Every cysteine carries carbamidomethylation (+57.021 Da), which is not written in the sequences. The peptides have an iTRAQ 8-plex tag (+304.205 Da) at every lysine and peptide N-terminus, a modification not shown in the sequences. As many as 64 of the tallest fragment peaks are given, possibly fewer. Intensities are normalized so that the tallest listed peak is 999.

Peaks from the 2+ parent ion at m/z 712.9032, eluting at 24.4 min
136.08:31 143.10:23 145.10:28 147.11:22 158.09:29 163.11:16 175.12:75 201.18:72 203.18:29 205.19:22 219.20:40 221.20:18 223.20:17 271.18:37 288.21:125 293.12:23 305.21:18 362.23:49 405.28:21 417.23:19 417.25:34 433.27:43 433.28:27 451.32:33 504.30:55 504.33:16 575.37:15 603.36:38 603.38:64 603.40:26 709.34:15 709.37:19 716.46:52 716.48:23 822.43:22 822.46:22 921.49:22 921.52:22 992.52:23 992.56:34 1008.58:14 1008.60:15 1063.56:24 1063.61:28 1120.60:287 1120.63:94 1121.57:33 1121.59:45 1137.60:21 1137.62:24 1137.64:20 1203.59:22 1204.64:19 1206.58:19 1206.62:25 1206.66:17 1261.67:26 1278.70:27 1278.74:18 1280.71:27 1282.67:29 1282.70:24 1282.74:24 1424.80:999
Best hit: GAAVIYEEIR (0.99)
Chemical formula: C57[13C]7H105N16[15N]O19; Share of listed intensity explained: 56%; Bonds covered: 8 of 9; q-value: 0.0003; From protein: ATP-dependent 6-phosphofructokinase (PFK, A0A445BU22); Observed mass: 1423.792 Da; Residues the ladder does not order: Y6-E7
Annotated peaks: 136.08: Imm-Y; 158.09: y1-NH3; 175.12: y1; 271.18: y2-NH3; 288.21: y2; 305.21: tag ion; 362.23: b1; 405.28: a2; 417.25: y3; 433.27: b2; 504.30: b3; 603.38: b4; 709.34: y5; 716.46: b5; 822.43: y6; 921.49: y7; 992.56: y8; 1008.58: b7; 1063.56: y9; 1137.62: b8; 1424.80: precursor

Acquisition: The sample was sourced from Arachis hypogaea. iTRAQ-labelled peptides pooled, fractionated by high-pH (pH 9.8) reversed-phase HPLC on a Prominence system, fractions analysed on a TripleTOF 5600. Sample details: run type: fraction series; material: shell; extract: high-pH reversed-phase peptide fraction; itraq channels: mixed treatment conditions. Digest: trypsin. The instrument in this experiment was TripleTOF 5600.